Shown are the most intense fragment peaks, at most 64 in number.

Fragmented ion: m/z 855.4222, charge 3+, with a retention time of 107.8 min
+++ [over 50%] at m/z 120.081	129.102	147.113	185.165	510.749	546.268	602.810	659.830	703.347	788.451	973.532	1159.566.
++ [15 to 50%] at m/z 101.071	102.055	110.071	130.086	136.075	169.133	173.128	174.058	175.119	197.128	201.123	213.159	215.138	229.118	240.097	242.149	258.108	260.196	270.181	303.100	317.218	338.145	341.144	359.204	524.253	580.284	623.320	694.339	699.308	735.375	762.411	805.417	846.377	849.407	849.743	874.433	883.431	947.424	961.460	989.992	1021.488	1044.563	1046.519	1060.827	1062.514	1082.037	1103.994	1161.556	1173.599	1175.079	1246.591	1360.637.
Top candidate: [Acetyl]-MEVPRLDHALNSPTSPC[Carbamidomethyl]EEVIK (near certain, 99%)
Mods: acetylation on the N-terminus and carbamidomethylation on C17
Precursor error: +1.4 ppm
Protein's organism: Homo sapiens
Neutral mass: 2563.245 Da
What each peak is: 102.055 -> imm(E) | 110.071 -> imm(H) | 129.102 -> y1-18 | 130.086 -> y1-17 | 147.113 -> y1 | 169.133 -> int. VP-28 | 174.058 -> b1 | 185.165 -> int. VI-28 | 197.128 -> int. VP | 201.123 -> int. EV-28 | 213.159 -> int. VI | 229.118 -> int. EV | 260.196 -> y2 | 303.100 -> b2 | 510.749 -> b8(2+) | 546.268 -> b9(2+) | 580.284 -> y10(2+) | 602.810 -> b10(2+) | 659.830 -> b11(2+) | 694.339 -> b12-18(2+) | 703.347 -> b12(2+) | 849.743 -> precursor-17(3+) | 874.433 -> y7 | 883.431 -> b7 | 961.460 -> y8 | 1062.514 -> y9 | 1082.037 -> y19(2+) | 1159.566 -> y10 | 1246.591 -> y11 | 1360.637 -> y12

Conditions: Taxon: Homo sapiens. Sample details: method: strong cation exchange fractionation; extract: strong cation exchange peptide fraction; fraction: SCX fraction 5. enzyme=trypsin. The method of fragmentation was HCD.